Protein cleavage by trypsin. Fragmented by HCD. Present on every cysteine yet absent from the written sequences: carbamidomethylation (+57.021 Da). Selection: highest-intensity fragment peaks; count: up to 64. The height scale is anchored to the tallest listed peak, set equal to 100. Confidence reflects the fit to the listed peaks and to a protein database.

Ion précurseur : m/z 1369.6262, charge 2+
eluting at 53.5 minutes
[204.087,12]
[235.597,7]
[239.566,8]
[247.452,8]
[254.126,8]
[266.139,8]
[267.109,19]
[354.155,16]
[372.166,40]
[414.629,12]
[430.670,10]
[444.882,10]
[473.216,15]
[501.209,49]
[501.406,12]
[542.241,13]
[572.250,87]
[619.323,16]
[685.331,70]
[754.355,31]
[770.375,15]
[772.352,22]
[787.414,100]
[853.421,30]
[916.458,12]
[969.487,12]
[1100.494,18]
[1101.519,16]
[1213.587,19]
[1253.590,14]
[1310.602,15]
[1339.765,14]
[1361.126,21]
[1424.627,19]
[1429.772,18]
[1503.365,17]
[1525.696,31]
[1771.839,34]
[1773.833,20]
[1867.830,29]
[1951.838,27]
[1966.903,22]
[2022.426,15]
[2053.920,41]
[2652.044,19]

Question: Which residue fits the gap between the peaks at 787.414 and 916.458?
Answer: The gap comes to 129.044. The residue that fits is glutamate (E), residue mass 129.043.

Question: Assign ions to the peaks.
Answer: y5 = 619.323 | y7 = 787.414 | y8 = 916.458 | y11 = 1310.602 | y12 = 1424.627 | y13 = 1525.696 | y16 = 1867.830 | y17 = 1966.903 | y18 = 2053.920 | b3 = 372.166 | b4 = 501.209 | b5 = 572.250 | b6 = 685.331 | b7 = 772.352 | b10 = 1100.494 | b11 = 1213.587 | b17 = 1951.838 | b3-H2O = 354.155 | b7-H2O = 754.355 | b8-H2O = 853.421 | a4 = 473.216 | p-NH3++ = 1361.126 | int. HE = 267.109 | int. PANQM = 542.241

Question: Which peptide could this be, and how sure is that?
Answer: AYHEALSVNDITNSCFEPANQMVK, probability 90%

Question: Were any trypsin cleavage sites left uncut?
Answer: None.

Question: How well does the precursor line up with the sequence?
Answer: The calculated m/z is 1369.6311, so the error is -3.6 ppm.